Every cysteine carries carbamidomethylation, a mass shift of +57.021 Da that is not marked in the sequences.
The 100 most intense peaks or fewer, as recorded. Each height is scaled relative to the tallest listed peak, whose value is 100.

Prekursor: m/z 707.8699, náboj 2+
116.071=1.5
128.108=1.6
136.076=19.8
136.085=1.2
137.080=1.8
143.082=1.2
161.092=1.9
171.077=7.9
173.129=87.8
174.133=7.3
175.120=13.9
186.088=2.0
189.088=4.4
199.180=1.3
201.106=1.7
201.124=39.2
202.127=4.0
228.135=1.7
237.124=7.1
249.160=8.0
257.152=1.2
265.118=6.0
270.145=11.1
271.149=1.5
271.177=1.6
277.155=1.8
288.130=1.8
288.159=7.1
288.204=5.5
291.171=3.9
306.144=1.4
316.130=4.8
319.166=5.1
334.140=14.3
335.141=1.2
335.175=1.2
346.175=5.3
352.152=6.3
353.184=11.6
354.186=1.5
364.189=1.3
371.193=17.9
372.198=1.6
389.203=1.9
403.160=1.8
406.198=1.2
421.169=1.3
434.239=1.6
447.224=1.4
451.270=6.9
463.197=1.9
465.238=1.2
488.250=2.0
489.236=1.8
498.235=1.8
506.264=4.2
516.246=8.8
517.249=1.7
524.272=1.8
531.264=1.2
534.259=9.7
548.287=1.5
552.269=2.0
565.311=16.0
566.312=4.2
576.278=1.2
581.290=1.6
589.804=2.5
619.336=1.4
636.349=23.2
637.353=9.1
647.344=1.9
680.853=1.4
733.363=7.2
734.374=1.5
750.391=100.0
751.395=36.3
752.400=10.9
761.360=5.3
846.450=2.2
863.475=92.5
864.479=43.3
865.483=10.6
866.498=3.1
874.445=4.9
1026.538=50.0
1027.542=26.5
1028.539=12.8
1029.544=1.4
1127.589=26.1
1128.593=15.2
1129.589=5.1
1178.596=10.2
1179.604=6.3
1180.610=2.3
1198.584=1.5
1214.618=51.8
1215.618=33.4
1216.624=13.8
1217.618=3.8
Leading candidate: SLSTYINANYIR
Probability: 0.99
Theoretical neutral mass: 1413.7252 Da
Precursor error: +0.0 ppm
Matched intensity: 89%
Cleavages seen: 10 of 11
Protein: Receptor-type tyrosine-protein phosphatase R (PTPRR, Q15256)
Species: Homo sapiens
Neutral mass: 1413.725 Da
Assigned peaks:
y6 750.391
y7 863.475
a2 173.129
y10 1214.618
y8 1026.538
y7 iso1 864.479
b2 201.124
y6 iso1 751.395
y10 iso1 1215.618
y8 iso1 1027.542
y9 1127.589
y5 636.349
immonium Y 136.076
b4-H2O 371.193
y4 565.311
y9 iso1 1128.593
internal STY-H2O 334.140
y1 175.120
y10 iso2 1216.624
y8 iso2 1028.539
b3-H2O 270.145
y6 iso2 752.400
y7 iso2 865.483
b5-H2O 534.259
y5 iso1 637.353
internal YI-CO 249.160
internal ST-H2O 171.077
a2 iso1 174.133
y6-NH3 733.363
b3 288.159
internal TY-CO 237.124
y3 451.270
internal STY 352.152
internal TY 265.118
y2 288.204
y9 iso2 1129.589
internal ST 189.088
y4 iso1 566.312
b2 iso1 202.127
y10 iso3 1217.618
y7-NH3 846.450
b5 552.269
internal NA 186.088
internal NANY 463.197
b6-H2O 647.344
b4 389.203
internal ST-CO 161.092
internal YI 277.155
immonium Y iso1 137.080
a5 524.272
internal IN 228.135
b4-H2O iso1 372.198
y3-NH3 434.239
y2-NH3 271.177
y4-NH3 548.287
b3-H2O iso1 271.149
y8 iso3 1029.544
internal STY-H2O iso1 335.141
internal LSTY 465.238

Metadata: Sample species: Homo sapiens. The fragments were produced by HCD.